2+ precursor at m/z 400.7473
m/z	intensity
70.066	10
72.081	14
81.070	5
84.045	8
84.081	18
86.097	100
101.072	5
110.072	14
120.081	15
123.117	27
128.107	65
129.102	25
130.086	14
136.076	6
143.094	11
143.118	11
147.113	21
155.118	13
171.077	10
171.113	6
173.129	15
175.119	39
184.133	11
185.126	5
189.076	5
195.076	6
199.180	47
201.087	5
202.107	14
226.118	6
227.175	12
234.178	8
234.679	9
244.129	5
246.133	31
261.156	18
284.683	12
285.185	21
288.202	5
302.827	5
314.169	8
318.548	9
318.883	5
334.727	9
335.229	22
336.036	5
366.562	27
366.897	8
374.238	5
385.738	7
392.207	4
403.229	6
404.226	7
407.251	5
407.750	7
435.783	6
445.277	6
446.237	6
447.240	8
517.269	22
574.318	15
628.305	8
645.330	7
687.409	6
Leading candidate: LLEAINK
Confidence: confident
Modifications: none
Elemental formula: C36H65N9O11
Calculated mass: 799.4804 Da
Bond coverage: 6 of 6
Order taken from the database: none
Fragment assignments: 84.045: imm E-H2O, 84.081: imm K-NH3, 86.097: imm L/I, 129.102: y1-H2O, 130.086: y1-NH3, 147.113: y1, 199.180: a2, 227.175: b2, 244.129: y2-NH3, 261.156: y2, 314.169: int. LEA, 374.238: y3, 445.277: y4, 574.318: y5, 687.409: y6

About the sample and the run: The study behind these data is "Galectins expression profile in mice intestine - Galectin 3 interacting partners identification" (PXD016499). The sample originates from Mus musculus. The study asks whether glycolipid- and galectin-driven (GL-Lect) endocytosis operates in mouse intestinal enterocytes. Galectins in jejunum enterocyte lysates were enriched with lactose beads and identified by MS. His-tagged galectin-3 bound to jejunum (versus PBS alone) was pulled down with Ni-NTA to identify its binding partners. The sample: strain: C57BL/6; material: jejunum enterocytes. The protease here was trypsin. Fragmentation used: HCD.